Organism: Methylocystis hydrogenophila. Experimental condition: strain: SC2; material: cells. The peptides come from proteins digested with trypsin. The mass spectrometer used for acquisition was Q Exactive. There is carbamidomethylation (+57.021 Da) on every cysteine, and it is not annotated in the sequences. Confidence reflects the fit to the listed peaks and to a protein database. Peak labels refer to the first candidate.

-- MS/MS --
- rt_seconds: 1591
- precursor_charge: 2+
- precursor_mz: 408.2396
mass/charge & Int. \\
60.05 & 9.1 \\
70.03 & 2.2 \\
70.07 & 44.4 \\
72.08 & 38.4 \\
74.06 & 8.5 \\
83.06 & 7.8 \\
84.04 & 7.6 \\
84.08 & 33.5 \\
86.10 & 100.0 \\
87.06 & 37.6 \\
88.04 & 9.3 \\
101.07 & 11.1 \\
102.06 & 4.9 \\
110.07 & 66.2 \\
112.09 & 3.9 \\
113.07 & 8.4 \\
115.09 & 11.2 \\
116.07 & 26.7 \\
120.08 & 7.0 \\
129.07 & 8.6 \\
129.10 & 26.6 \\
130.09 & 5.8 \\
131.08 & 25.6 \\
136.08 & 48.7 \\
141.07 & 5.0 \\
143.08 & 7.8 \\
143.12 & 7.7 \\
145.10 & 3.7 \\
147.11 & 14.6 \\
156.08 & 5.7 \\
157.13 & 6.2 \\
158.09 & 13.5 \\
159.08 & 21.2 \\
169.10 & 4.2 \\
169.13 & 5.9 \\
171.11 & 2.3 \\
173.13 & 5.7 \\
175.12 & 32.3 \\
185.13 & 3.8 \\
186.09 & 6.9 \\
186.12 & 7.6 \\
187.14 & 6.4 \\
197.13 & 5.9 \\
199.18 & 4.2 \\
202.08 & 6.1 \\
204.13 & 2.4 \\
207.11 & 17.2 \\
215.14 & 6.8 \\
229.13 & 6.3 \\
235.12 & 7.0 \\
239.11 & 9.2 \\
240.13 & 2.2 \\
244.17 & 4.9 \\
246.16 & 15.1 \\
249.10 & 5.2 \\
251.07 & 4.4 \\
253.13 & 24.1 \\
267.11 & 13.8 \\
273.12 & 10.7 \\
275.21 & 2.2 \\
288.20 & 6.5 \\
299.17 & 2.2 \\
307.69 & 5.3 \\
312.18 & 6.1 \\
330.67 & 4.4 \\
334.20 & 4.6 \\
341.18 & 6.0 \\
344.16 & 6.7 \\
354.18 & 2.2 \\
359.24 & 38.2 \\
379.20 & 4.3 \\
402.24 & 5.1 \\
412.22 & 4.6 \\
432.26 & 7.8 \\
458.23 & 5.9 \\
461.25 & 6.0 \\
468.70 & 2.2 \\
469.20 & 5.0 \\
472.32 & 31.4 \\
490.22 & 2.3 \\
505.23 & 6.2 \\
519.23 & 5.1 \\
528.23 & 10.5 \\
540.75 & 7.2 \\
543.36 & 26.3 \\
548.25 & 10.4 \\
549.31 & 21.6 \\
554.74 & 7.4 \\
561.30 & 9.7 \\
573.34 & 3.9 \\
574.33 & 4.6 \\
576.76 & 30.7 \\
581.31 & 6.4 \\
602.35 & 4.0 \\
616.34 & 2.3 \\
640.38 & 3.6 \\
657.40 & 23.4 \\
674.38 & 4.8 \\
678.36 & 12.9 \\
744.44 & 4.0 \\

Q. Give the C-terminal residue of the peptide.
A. R, arginine.

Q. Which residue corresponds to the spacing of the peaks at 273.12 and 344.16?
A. Observed difference: 71.04. Matching residue: alanine (A). Residue mass: 71.04.

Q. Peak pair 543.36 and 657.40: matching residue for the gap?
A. The difference is 114.04, which corresponds to asparagine (N), residue mass 114.04.

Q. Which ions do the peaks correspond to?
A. 60.05 (imm. S); 86.10 (imm. L/I); 87.06 (imm. N); 112.09 (imm. R-NH3); 131.08 (a2); 141.07 (b2-H2O); 158.09 (y1-NH3); 159.08 (b2); 175.12 (y1); 229.13 (y2-NH3); 246.16 (y2); 273.12 (b3); 299.17 (internal NAL); 344.16 (b4); 359.24 (y3); 472.32 (y4); 543.36 (y5); 640.38 (y6-NH3); 657.40 (y6); 744.44 (y7)

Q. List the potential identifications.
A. ASNALIAR
Confidence: 99%

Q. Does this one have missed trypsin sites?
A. No missed cleavages.

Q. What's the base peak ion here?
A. The signal at m/z 86.10 is annotated imm. L/I: the immonium ion of leucine or isoleucine.

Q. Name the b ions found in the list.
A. b2, b3 and b4.

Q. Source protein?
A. Bacteriophage N4 adsorption protein A (F7D13_05870, A0ABX6EQU7, Methylocystis rosea), residues 573 to 580 (shared; other genes: 1).